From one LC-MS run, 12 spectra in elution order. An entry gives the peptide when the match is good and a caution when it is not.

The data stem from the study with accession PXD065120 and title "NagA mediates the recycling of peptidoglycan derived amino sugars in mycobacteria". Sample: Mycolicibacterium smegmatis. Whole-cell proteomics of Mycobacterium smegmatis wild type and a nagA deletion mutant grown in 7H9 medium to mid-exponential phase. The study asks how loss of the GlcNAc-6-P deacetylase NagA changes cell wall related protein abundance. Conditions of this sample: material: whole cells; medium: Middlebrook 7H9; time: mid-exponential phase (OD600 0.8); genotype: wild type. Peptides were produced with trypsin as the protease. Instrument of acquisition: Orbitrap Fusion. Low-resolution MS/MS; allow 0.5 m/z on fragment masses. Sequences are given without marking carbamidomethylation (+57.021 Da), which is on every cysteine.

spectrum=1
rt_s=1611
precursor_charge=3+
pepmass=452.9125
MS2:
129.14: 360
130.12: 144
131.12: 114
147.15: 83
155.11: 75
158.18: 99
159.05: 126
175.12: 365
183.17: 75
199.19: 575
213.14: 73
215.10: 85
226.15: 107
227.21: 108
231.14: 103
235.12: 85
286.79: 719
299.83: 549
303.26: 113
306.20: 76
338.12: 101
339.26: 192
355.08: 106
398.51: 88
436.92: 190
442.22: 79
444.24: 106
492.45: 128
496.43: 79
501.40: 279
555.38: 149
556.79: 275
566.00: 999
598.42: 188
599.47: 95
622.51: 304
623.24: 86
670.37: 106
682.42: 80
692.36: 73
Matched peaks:
175.12 y1 +R
303.26 y2 +Q
286.79 y4++ +LR
436.92 y7++ +NAD
501.40 y8++ +E
566.00 y9++ +E
622.51 y10++ +I
227.21 b2 +LI
670.37 b6
158.18 y1-NH3
442.22 y3-NH3
555.38 y4-NH3
492.45 y8-H2O++
199.19 a2
Peptide candidates:
* LIEENADLRQR, probability 0.99
Monoisotopic mass: 1355.7157 Da; Error: -0.0 ppm; Cleavages seen: 8 of 10; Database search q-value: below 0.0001

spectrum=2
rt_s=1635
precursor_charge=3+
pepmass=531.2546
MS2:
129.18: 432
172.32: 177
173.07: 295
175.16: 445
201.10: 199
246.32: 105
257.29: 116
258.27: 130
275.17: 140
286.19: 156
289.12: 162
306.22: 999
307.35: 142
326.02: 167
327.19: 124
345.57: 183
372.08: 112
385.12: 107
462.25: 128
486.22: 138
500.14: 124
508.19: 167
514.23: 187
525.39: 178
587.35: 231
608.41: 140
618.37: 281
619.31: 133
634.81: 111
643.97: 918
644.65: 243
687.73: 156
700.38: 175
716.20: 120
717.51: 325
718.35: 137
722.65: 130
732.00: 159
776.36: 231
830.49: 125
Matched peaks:
175.16 y1 +R
306.22 y2 +M
201.10 b2 +LS
587.35 b5 +DRD
716.20 b6 +E
643.97 b11++
289.12 y2-NH3
700.38 b12-H2O++
173.07 a2
525.39 prec-H2O+++
Peptide candidates:
* LSDRDEADRLDMR, probability 0.99
Monoisotopic mass: 1590.7420 Da; Error: -0.0 ppm; Cleavages seen: 5 of 12; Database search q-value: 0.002

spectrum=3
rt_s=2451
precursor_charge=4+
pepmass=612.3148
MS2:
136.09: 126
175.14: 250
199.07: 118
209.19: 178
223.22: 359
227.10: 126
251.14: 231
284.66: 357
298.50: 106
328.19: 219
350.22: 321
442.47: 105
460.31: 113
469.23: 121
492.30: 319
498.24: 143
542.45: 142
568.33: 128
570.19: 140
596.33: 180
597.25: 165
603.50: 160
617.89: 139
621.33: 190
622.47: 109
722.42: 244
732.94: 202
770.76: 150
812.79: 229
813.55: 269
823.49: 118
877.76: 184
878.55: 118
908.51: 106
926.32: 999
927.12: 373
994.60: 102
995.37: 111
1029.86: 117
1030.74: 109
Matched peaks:
175.14 y1 +R
492.30 y4 +FVA
621.33 y5 +E
722.42 y6 +T
823.49 y7 +T
877.76 y15++
926.32 y16++ +P
617.89 y16+++
994.60 y17++ +H
732.94 y19+++ +HA
251.14 b2 +HI
596.33 b5 +HAH
328.19 y3-NH3
223.22 a2
568.33 a5
812.79 y14++ or b14++
Peptide candidates:
* HIHAHPELGRQEFATTEFVAR, probability 0.99
Monoisotopic mass: 2445.2302 Da; Error: -0.0 ppm; Cleavages seen: 9 of 20; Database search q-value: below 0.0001

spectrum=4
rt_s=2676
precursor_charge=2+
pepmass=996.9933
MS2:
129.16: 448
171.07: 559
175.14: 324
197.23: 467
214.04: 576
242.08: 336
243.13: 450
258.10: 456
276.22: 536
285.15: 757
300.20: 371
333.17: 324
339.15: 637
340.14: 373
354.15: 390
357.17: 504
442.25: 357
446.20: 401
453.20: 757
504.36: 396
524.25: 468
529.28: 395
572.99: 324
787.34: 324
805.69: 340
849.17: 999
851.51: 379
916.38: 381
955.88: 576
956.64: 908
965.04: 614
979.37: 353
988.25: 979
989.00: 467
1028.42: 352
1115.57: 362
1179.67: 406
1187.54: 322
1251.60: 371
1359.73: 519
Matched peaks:
276.22 y2 +EK
446.20 y4 +GI
851.51 y7 +EEM(+15.99)
1179.67 y10 +SQI
242.08 b2 +QL
357.17 b3 +D
129.16 y1-H2O
339.15 b3-H2O
453.20 b4-NH3
214.04 a2
988.25 prec-H2O++
Peptide candidates:
* QLDITDKSQIEEM(+15.99)GIEK, probability 0.90
Monoisotopic mass: 1991.9721 Da; Error: -0.0 ppm; Cleavages seen: 6 of 16; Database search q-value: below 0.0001

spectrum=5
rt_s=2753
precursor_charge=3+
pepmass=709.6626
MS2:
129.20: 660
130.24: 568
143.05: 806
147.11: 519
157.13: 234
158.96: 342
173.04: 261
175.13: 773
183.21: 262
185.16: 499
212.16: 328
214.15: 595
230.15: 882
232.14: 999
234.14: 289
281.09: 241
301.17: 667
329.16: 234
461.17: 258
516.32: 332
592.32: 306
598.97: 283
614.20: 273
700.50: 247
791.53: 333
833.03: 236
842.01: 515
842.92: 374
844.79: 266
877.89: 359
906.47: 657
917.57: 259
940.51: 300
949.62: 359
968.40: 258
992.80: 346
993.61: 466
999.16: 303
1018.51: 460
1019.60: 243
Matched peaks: none
Peptide candidates: unknown

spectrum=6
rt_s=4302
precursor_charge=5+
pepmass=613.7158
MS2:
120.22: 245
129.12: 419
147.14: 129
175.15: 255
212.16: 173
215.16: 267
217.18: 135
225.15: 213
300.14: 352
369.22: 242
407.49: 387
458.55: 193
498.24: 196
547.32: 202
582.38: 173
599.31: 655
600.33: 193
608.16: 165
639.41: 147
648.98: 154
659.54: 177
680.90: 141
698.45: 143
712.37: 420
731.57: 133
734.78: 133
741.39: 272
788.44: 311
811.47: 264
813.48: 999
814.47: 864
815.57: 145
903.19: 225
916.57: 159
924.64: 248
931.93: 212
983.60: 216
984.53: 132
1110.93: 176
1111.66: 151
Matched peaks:
175.15 y1 +R
369.22 y3 +GH
498.24 y4 +E
599.31 y5 +T
300.14 y5++
698.45 y6 +V
903.19 y23+++
547.32 b9++
639.41 b11++ +LA
1110.93 b19++
217.18 a2
813.48 a7
120.22 immonium F
600.33 y5 isotope
Peptide candidates:
* FPNPNDRDHLATLSFRPLQFVTEGHR, probability 0.90
Monoisotopic mass: 3063.5427 Da; Error: -0.0 ppm; Cleavages seen: 9 of 25; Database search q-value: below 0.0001

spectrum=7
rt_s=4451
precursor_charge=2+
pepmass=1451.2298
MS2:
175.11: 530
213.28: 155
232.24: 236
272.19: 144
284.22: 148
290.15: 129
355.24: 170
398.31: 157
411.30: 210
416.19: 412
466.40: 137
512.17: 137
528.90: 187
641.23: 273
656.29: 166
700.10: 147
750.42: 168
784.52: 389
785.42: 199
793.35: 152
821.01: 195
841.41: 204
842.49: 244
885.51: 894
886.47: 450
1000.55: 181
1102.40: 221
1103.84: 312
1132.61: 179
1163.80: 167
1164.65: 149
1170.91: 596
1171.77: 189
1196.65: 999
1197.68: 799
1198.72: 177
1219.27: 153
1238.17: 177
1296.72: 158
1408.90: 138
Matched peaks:
175.11 y1 +R
416.19 y3 +IQ
784.52 y7
885.51 y8 +T
1000.55 y9 +D
1196.65 y11 +PV
1408.90 y13 +LV
641.23 b7
398.31 y3-H2O
411.30 b4-NH3
750.42 a8
785.42 y7 isotope
886.47 y8 isotope
1197.68 y11 isotope
Peptide candidates:
* TNPDAAAHQQQSMILVPVDTPGVDIQR, probability 0.90
Monoisotopic mass: 2900.4451 Da; Error: -0.0 ppm; Cleavages seen: 8 of 26; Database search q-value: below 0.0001

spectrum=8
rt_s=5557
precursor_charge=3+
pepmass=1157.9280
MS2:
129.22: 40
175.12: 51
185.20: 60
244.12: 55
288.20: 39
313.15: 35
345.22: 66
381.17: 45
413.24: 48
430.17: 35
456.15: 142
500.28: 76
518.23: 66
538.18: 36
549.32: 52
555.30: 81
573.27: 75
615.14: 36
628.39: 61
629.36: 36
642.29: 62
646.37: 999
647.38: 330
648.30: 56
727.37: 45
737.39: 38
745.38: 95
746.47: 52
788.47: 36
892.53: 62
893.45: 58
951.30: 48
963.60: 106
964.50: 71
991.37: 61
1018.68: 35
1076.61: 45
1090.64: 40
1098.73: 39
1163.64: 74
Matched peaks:
175.12 y1 +R
288.20 y2 +L
518.23 y4 +TE
646.37 y6 +GA
963.60 y9 +FLG
185.20 b2 +AL
500.28 y4-H2O
628.39 y6-H2O
964.50 y9 isotope
Peptide candidates:
* ALYAEVLEQLAYGAENAVWRNFFLGGATELR, probability 0.90
Monoisotopic mass: 3470.7623 Da; Error: -0.0 ppm; Cleavages seen: 6 of 30; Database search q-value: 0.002

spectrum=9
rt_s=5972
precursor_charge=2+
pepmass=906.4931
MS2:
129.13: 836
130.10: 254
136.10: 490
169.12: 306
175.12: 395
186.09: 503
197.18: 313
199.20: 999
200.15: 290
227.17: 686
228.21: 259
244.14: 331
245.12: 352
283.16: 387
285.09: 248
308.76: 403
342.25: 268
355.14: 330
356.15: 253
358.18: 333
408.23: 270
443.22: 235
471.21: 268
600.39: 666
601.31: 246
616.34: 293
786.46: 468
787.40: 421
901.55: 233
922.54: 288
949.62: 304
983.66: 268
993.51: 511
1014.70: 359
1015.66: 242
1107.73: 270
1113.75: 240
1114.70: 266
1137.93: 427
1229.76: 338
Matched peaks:
600.39 y5
786.46 y6 +W
901.55 y7 +D
1014.70 y8 +L
1113.75 y9 +V
227.17 b2 +LL
471.21 b4 +ED
129.13 y1-H2O
199.20 a2
443.22 a4
601.31 y5 isotope
1015.66 y8 isotope
Peptide candidates:
* LLEDLDVLDWPEKVK, probability 0.99
Monoisotopic mass: 1810.9717 Da; Error: -0.0 ppm; Cleavages seen: 7 of 14; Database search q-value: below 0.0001

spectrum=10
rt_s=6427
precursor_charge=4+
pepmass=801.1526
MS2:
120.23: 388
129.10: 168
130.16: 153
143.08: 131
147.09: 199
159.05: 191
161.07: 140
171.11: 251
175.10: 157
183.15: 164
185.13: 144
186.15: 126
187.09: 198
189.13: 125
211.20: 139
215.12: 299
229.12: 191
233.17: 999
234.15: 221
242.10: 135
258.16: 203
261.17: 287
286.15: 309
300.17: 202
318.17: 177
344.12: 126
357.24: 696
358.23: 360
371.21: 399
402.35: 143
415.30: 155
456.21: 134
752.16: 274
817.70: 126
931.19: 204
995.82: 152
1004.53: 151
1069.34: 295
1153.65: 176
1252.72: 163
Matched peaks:
147.09 y1 +K
402.35 y4 +PGT
1153.65 y12
1252.72 y13 +V
752.16 y15++ +HL
817.70 y16++ +M
931.19 y18++ +NI
995.82 y19++ +E
1069.34 y20++ +F
261.17 b2 +FI
129.10 y1-H2O
344.12 b3-H2O
233.17 a2
120.23 immonium F
Peptide candidates:
* FITSADSDDLFENIMHLVLARPEGAGPGTK, probability 0.90
Monoisotopic mass: 3200.5812 Da; Error: +0.0 ppm; Cleavages seen: 10 of 29; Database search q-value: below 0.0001

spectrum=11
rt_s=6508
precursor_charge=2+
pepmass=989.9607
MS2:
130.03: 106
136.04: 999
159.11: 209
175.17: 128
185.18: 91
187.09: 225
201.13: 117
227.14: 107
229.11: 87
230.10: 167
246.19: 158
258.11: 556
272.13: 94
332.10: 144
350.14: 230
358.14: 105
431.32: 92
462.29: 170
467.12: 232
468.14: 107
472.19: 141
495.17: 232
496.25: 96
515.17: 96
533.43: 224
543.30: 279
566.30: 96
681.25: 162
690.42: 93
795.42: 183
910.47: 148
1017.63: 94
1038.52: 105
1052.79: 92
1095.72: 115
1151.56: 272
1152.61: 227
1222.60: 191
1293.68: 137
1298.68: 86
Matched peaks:
462.29 y4
533.43 y5 +A
1151.56 y11
1298.68 y12 +F
332.10 b3 +(-17.03)-QGY
495.17 b4 +Y
566.30 b5 +A
681.25 b6 +D
130.03 y1-NH3
467.12 a4
136.04 immonium Y
496.25 b4 isotope
1152.61 y11 isotope
Peptide candidates:
* (-17.03)-QGYYADFGSMETLATTLK, probability 0.90
Monoisotopic mass: 1977.9030 Da; Error: +1.9 ppm; Cleavages seen: 7 of 17; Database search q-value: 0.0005

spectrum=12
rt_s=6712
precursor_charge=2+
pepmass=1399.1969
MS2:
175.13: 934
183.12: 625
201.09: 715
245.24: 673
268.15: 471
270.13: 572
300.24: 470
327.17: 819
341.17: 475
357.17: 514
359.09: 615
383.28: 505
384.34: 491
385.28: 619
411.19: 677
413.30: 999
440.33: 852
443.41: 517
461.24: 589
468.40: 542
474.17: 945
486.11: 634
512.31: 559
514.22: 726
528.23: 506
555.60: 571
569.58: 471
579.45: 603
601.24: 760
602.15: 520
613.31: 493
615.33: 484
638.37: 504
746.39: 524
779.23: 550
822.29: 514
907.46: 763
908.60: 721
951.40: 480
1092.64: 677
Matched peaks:
175.13 y1 +R
579.45 y5
907.46 y9
474.17 b5
268.15 b3-H2O
Peptide candidates:
* STPMGSLDYPFNPVSLALGAEATFVGR, probability 0.60